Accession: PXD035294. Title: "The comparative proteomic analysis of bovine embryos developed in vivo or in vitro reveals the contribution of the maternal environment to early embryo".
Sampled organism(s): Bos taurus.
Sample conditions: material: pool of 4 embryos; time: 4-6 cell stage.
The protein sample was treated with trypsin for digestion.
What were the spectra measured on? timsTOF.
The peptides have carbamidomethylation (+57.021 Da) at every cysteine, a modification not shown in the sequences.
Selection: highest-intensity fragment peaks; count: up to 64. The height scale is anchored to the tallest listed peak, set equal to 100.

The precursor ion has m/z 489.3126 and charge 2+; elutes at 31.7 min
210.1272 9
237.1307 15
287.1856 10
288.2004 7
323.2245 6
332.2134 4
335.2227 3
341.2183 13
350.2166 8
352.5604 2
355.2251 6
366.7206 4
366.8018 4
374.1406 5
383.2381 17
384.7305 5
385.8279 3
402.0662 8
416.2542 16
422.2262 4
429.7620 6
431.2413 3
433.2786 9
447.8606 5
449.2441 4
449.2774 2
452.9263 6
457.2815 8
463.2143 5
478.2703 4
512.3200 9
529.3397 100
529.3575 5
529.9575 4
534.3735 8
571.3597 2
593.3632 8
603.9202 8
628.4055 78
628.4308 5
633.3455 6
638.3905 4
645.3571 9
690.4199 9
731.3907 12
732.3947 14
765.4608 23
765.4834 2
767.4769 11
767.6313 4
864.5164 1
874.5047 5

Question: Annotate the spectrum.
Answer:
529.3397 y5
628.4055 y6
383.2381 y7 2+
416.2542 y4
237.1307 VH internal
690.4199 b7
512.3200 y5-NH3
350.2166 b3
288.2004 y2
332.2134 b3-H2O
449.2774 b4
765.4834 y7
864.5164 y8

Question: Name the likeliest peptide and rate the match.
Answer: LVHVIGALR [almost certain, 99%]

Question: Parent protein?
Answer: Transmembrane protein 43 (TMEM43, A0AAA9S182), residues 88 to 96.

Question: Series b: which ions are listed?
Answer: b3, b4 and b7.

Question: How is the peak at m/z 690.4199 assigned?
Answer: m/z 690.4199 corresponds to b7, i.e. the first 7 residues (LVHVIGA), charge 1+.

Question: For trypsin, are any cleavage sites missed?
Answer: No missed cleavages.